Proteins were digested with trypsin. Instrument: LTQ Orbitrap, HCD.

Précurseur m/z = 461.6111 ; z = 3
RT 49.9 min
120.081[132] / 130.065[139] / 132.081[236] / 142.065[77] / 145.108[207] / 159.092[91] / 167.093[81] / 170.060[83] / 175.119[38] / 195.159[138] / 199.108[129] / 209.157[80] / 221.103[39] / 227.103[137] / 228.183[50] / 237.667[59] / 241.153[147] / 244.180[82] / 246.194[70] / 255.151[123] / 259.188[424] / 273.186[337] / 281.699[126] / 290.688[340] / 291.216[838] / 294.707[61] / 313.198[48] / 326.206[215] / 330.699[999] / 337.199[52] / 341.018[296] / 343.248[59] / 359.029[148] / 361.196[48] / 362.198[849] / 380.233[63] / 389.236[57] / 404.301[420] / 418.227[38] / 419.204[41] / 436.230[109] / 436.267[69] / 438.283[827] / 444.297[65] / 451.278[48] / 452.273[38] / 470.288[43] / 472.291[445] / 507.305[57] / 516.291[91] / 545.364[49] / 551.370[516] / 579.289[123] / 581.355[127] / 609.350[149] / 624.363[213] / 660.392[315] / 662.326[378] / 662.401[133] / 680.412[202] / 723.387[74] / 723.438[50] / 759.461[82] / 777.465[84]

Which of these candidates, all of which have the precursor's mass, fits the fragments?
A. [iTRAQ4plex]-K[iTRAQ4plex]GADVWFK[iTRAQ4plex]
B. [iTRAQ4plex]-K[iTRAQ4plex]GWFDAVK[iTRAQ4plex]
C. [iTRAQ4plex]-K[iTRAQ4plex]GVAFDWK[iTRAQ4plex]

Answer: A, [iTRAQ4plex]-K[iTRAQ4plex]GADVWFK[iTRAQ4plex]. Series b and y, matched ions: 12 for A, 3 for B and 3 for C.

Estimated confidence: 99%
What each peak is: immonium F 120.081; whole tag 145.108; immonium W 159.092; b1(2+) 209.157; b2(2+) 237.667; b3(2+) 273.186; y1 291.216; b4(2+) 330.699; b5(2+) 380.233; y2 438.283; b3 545.364; y3 624.363; b4 660.392; y4 723.438; b5 759.461